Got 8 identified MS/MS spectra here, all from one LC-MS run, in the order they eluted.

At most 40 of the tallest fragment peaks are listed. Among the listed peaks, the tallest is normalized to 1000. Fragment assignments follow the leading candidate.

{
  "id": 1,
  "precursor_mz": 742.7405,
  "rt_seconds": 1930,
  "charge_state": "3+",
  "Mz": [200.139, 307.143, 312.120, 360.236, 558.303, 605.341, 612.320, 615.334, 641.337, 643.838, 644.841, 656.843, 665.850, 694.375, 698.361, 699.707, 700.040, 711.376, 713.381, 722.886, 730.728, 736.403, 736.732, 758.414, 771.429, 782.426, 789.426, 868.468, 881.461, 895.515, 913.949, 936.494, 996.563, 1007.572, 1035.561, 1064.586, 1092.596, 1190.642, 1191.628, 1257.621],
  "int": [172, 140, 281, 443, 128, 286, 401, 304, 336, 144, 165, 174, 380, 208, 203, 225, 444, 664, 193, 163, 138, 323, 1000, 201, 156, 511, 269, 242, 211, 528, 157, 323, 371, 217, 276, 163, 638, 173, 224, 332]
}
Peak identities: 360.236 y3 +GRK | 612.320 y5 +HD | 782.426 y7 +AV | 895.515 y8 +I | 996.563 y9 +T | 1190.642 y11 +GH | 605.341 b5 | 789.426 b7 +PS | 936.494 b8 +F | 1035.561 b9 +V | 1092.596 b10 +G | 615.334 b11++ +H | 665.850 b12++ +T | 558.303 y10-H2O++ | 656.843 b12-H2O++ | 713.381 b13-H2O++ | 1007.572 a9 | 1064.586 a10 | 736.403 p-H2O+++ | 736.732 p-NH3+++
Proposed sequence: RSTIFPSFVGHTIAVHDGRK selected as M+1, probability 99%
Chemical formula: C100H157N31O27 | Theoretical neutral mass: 2224.1865 Da | Share of listed intensity explained: 60%

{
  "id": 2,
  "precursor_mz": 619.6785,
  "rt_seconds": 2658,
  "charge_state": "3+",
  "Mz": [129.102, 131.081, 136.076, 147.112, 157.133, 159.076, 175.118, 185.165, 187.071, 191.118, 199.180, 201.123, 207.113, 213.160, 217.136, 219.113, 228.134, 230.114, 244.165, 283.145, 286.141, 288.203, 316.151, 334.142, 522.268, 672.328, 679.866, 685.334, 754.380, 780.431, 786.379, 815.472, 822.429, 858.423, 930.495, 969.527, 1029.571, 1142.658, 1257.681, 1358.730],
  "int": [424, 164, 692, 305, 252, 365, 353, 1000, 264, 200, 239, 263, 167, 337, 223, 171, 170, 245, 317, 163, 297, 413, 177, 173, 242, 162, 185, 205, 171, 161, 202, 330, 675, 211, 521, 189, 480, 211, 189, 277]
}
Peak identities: 147.112 y1 +K | 815.472 y7 | 930.495 y8 +D | 1029.571 y9 +V | 1142.658 y10 +I | 1257.681 y11 +D | 1358.730 y12 +T | 679.866 y12++ | 822.429 y15++ +GEV | 213.160 b2 +LV | 129.102 y1-H2O | 185.165 a2 | 286.141 internal VGE | 316.151 internal VTD
Proposed sequence: LVGEVTDIVDEGNRLVK selected as M+1, probability 99%
Chemical formula: C80H138N22O28 | Theoretical neutral mass: 1855.0051 Da | Share of listed intensity explained: 46%

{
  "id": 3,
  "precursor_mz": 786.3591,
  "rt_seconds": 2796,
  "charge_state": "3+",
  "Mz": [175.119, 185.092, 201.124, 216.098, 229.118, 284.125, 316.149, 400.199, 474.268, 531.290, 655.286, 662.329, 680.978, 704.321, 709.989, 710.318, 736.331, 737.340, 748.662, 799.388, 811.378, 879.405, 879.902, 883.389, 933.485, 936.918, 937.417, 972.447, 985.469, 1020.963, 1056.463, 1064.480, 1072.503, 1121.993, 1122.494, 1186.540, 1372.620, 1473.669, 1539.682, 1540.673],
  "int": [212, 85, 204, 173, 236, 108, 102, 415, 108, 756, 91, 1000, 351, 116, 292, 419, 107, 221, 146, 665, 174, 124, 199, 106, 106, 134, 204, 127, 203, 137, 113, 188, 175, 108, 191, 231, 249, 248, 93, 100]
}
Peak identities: 175.119 y1 +R | 474.268 y4 +GLE | 531.290 y5 +G | 662.329 y6 +M | 799.388 y7 +H | 400.199 y7++ | 985.469 y8 +W | 1072.503 y9 +S | 1186.540 y10 +N | 1372.620 y11 +W | 1473.669 y12 +T | 737.340 y12++ | 879.405 y14++ +HF | 936.918 y15++ +D | 972.447 y16++ +A | 1020.963 y17++ +P | 680.978 y17+++ | 1064.480 y18++ +S | 709.989 y18+++ | 1121.993 y19++ +D | 229.118 b2 +ID | 316.149 b3 +S | 736.331 b7 | 883.389 b8 +F | 1539.682 b13-H2O | 201.124 a2 | 185.092 internal SP | 284.125 internal PAD | 710.318 y18+++ iso1 | 879.902 y14++ iso1 | 937.417 y15++ iso1 | 1122.494 y19++ iso1 | 1540.673 b13-H2O iso1
Proposed sequence: IDSPADHFTWNSWHMGGLER selected as M+1, probability 99%
Chemical formula: C105H146N30O31S | Theoretical neutral mass: 2355.0491 Da | Share of listed intensity explained: 90%

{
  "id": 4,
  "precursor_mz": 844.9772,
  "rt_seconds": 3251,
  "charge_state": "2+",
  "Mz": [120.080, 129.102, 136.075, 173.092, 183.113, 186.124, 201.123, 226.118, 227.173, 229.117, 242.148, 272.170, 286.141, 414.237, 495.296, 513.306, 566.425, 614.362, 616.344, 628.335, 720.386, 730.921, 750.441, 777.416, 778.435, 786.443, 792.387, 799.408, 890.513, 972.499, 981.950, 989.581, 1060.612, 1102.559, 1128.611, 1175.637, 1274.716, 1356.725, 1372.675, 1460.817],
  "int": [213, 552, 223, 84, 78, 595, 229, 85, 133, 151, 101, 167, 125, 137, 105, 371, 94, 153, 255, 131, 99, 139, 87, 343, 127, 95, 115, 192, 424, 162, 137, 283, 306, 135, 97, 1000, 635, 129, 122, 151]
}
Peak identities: 272.170 y2 +PR | 614.362 y6 | 777.416 y7 +Y | 890.513 y8 +I | 989.581 y9 +V | 495.296 y9++ | 1060.612 y10 +A | 1175.637 y11 +D | 229.117 b2 +DL | 286.141 b3 +G | 414.237 b4 +K | 513.306 b5 +V | 628.335 b6 +D | 1274.716 b12 | 778.435 y15-NH3++ | 201.123 a2 | 186.124 internal GK | 136.075 imm. Y
Proposed sequence: DLGKVDAVIYSLAAPR selected as M+1, probability 99%
Chemical formula: C76H126N20O23 | Theoretical neutral mass: 1686.9305 Da | Share of listed intensity explained: 63%

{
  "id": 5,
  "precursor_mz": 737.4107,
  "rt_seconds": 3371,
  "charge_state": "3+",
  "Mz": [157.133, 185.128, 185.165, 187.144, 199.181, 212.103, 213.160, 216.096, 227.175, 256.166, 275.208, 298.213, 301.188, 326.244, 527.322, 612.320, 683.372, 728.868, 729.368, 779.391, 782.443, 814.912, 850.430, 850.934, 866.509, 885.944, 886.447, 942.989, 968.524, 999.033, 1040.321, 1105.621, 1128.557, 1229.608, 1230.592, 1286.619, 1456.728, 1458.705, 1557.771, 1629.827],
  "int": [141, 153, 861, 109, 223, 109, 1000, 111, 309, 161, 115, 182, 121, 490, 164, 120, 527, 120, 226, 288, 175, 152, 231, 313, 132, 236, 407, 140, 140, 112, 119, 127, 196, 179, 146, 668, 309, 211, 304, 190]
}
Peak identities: 275.208 y2 +KK | 683.372 y6 | 782.443 y7 +V | 968.524 y8 +W | 1128.557 y9 +C(+57.02) | 1229.608 y10 +T | 1286.619 y11 +G | 1456.728 y13 +GL | 728.868 y13++ | 1557.771 y14 +T | 779.391 y14++ | 814.912 y15++ +A | 850.430 y16++ +A | 885.944 y17++ +A | 999.033 y19++ +LL | 213.160 b2 +LV | 326.244 b3 +L | 185.165 a2 | 157.133 internal LA-CO | 185.128 internal LA | 199.181 internal LL-CO | 227.175 internal LL | 256.166 internal LAA | 298.213 internal LLA | 729.368 y13++ iso1 | 850.934 y16++ iso1 | 886.447 y17++ iso1
Proposed sequence: LVLLAAATGLGTC(+57.02)WVGSTYKK selected as M+1, probability 99%
Chemical formula: C101H165N25O28S | Theoretical neutral mass: 2208.1977 Da | Share of listed intensity explained: 82%

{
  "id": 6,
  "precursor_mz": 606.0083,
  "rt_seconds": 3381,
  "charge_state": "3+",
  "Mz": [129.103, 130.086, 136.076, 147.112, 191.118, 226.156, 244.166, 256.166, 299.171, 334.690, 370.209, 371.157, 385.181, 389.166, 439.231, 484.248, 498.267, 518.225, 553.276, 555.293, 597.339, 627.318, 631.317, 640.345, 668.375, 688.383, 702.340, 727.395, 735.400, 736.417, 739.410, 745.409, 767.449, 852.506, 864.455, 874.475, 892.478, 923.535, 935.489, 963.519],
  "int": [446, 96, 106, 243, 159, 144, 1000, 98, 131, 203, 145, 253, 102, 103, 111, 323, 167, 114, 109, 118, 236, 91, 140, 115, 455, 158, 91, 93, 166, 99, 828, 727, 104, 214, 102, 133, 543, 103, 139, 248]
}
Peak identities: 147.112 y1 +K | 244.166 y2 +P | 688.383 y6 | 745.409 y7 +G | 892.478 y8 +F | 963.519 y9 +A | 484.248 b6 | 597.339 b7 +I | 668.375 b8 +A | 739.410 b9 +A | 852.506 b10 +L | 923.535 b11 +A | 130.086 y1-NH3 | 226.156 y2-H2O | 727.395 y7-H2O | 874.475 y8-H2O | 129.103 a2 | 256.166 internal AIA | 389.166 internal GTET
Proposed sequence: VGGAQAIAALAFGTETIPK selected as M+1, probability 99%
Chemical formula: C82H135N21O25 | Theoretical neutral mass: 1813.9938 Da | Share of listed intensity explained: 69%

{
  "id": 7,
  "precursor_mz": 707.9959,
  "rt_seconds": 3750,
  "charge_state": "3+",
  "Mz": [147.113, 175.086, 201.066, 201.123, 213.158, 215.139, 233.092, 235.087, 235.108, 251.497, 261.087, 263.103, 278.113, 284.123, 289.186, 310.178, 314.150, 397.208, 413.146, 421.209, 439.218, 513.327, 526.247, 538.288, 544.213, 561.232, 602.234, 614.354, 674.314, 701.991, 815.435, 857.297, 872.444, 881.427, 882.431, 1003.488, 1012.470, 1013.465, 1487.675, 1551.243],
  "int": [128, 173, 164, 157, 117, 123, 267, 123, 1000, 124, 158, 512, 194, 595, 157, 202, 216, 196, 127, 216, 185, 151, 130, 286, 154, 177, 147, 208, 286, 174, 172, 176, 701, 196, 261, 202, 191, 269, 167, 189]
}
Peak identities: 147.113 y1 +K | 310.178 y2 +Y | 439.218 y3 +E | 538.288 y4 +V | 881.427 y7 +DDL | 1012.470 y8 +M | 278.113 b2 +YN | 561.232 b5 +PAD | 674.314 b6 +I | 421.209 y3-H2O | 261.087 b2-NH3 | 544.213 b5-NH3 | 284.123 internal PAD | 397.208 internal PADI | 882.431 y7 iso1 | 1013.465 y8 iso1
Proposed sequence: YNPADIFTGEMDDLVEYK selected as M+2, probability 99%
Chemical formula: C95H138N20O33S | Theoretical neutral mass: 2118.9456 Da | Share of listed intensity explained: 39%

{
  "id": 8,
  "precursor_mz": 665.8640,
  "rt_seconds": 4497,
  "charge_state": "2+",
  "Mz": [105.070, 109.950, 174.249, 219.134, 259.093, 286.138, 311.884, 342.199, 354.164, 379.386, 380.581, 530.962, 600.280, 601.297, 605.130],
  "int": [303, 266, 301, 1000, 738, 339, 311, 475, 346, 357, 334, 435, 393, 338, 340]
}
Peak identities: 219.134 y2 +TV | 259.093 b2 +EE | 600.280 b5 +ILD | 354.164 b3-H2O | 286.138 internal IGD
Proposed sequence: EEILDIIGDLTV selected as M+1, probability 85%
Chemical formula: C59H100N12O22 | Theoretical neutral mass: 1328.7075 Da | Share of listed intensity explained: 45%

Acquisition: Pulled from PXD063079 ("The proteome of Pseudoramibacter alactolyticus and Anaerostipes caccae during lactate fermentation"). Species in the dataset: Anaerostipes caccae and Pseudoramibacter alactolyticus. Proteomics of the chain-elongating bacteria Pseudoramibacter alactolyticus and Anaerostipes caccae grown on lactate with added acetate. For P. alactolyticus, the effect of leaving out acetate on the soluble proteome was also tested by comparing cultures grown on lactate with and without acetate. Sample conditions: material: cells; time: mid-exponential phase. The proteins had been digested by trypsin. The instrument was Q Exactive, and the fragmentation method was HCD.